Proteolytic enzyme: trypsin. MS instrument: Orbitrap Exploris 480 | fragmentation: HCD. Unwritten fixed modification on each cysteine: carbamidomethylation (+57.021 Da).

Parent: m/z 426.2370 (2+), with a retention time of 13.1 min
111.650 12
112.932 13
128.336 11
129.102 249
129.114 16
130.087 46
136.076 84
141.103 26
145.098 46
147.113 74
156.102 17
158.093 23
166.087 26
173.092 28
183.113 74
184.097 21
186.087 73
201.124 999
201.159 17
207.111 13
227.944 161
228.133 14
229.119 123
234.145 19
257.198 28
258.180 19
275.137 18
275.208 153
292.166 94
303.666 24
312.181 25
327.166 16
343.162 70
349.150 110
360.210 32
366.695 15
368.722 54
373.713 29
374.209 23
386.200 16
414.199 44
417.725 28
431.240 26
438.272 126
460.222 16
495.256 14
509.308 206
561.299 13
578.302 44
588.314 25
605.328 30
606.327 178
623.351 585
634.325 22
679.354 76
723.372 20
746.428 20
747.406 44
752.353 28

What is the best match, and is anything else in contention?
DLNAYKK - 0.99

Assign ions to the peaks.
a2 201.124, y5 623.351, y1-H2O 129.102, y4 509.308, y5-NH3 606.327, y2 275.208, y3 438.272, b2 229.119, internal NAY 349.150, internal YK 292.166, imm(Y) 136.076, y1 147.113, internal NA 186.087, b3 343.162, y6++ 368.722, y1-NH3 130.087, b4 414.199, y6-NH3++ 360.210, parent-NH3++ 417.725, y2-H2O 257.198, y5++ 312.181, y5-NH3++ 303.666, internal NA-CO 158.093, y2-NH3 258.180, internal LN 228.133